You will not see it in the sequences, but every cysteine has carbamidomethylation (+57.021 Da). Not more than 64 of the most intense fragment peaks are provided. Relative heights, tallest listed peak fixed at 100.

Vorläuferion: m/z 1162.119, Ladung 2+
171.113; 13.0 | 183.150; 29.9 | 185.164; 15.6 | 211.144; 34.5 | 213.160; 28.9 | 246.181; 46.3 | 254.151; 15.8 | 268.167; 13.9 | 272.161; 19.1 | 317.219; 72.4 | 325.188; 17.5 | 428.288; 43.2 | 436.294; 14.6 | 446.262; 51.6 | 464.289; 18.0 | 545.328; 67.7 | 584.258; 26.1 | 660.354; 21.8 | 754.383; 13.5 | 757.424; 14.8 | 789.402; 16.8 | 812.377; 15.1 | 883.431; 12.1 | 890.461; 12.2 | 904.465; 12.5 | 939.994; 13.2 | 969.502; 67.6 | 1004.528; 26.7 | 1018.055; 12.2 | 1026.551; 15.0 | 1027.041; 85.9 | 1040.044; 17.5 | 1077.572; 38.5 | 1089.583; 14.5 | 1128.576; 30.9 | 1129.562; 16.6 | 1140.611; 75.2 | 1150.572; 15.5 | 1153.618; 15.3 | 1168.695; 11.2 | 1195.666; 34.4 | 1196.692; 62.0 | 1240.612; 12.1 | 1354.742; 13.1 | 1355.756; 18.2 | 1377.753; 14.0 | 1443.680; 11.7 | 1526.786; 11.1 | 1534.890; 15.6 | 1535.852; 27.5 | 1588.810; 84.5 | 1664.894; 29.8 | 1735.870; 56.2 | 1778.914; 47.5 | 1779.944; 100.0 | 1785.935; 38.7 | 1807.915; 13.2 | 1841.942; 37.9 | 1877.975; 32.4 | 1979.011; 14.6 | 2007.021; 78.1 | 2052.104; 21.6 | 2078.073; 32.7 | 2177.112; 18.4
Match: GITPLGPVPDILPLEEDVEAVK, carrying a sodium ion in place of a proton (+21.982 Da) at an undetermined site
Match confidence: fairly high, 90%
Other candidates: none
Protein match: Glutathione S-transferase omega-like 2 (SMACR_01776, A0A8S9A670); Location: 398-419
Fragment annotation: 246.181 y2; 317.219 y3; 446.262 y4; 545.328 y5; 660.354 y6; 789.402 y7; 1128.576 y10; 1354.742 y12; 1588.810 y14; 1841.942 y17; 2052.104 y19; 1026.551 y19^2; 171.113 b2; 272.161 b3; 969.502 b10; 1195.666 b12; 1778.914 b17; 1877.975 b18; 2007.021 b19; 2078.073 b20; 2177.112 b21; 254.151 b3-H2O; 464.289 b5-H2O; 1153.618 precursor-NH3^2; 183.150 PL-CO internal; 211.144 PL internal; 268.167 PLG internal; 584.258 PLEED internal; 1355.756 y12+i

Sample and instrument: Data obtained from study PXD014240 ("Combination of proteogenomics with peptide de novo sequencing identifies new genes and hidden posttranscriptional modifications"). Organism of origin: Sordaria macrospora. Sample details: strain: R19027 (wild type); genotype: wild type; genome: PRJNA391581; material: mycelium; time: 7 days; medium: BMM liquid medium; method: trypsin digestion, pH 8. The digesting enzyme was trypsin.